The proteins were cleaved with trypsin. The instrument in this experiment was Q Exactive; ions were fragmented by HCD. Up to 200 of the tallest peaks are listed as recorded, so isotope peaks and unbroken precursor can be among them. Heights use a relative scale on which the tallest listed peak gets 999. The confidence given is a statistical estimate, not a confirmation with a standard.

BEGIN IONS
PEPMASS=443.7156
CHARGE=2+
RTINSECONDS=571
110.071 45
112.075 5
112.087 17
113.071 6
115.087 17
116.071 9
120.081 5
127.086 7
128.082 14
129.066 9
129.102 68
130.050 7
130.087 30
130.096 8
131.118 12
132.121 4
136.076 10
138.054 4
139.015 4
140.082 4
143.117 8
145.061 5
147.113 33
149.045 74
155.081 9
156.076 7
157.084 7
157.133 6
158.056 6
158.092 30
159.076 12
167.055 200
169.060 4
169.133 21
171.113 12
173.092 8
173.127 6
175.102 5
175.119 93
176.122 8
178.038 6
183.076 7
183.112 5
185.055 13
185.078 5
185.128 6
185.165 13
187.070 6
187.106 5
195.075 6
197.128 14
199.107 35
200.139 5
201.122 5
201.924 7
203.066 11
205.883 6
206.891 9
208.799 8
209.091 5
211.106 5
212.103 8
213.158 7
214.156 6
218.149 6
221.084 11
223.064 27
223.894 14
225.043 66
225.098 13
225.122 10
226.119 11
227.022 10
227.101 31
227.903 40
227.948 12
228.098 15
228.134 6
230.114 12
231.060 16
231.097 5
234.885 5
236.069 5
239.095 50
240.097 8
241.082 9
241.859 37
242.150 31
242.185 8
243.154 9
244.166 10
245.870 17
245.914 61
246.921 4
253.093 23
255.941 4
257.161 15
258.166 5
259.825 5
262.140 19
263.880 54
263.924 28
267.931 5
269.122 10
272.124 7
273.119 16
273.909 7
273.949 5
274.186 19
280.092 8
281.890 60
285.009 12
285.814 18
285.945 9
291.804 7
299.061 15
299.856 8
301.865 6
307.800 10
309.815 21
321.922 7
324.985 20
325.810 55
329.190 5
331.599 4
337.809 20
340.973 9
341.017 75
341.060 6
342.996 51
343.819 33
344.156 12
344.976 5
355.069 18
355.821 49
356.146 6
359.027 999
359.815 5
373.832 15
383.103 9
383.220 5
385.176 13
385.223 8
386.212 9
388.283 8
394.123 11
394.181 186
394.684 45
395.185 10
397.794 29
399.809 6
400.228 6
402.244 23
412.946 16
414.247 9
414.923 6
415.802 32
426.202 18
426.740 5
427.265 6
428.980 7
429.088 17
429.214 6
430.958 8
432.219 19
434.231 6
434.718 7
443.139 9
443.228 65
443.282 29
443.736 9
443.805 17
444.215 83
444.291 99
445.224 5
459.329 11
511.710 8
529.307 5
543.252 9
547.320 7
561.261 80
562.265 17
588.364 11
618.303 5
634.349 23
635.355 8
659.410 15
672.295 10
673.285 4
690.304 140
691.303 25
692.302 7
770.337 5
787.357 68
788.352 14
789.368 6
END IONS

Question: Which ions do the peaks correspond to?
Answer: imm. R-17 (112.087) | y1-17 (158.092) | a2 (169.133) | y1 (175.119) | y1 isotope (176.122) | b2 (197.128) | y6-18^2+ (385.176) | y6^2+ (394.181) | y6^2+ isotope (394.684) | y6^2+ 2nd isotope (395.185) | y3 (432.219) | y4-18 (543.252) | y4 (561.261) | y4 isotope (562.265) | y5-18 (672.295) | y5 (690.304) | y5 isotope (691.303) | y5 2nd isotope (692.302) | y6-17 (770.337) | y6 (787.357)

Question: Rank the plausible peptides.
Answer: {"VPEEQER": "confident, 98%"}

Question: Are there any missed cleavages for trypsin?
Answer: Count: 0.

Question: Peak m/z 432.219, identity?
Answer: The ion at m/z 432.219 is y3, corresponding to the last 3 residues (QER), charge 1+.

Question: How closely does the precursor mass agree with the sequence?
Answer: The expected m/z is 443.7169, making the error -2.9 ppm.

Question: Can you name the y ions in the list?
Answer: y1, y3, y4, y5 and y6.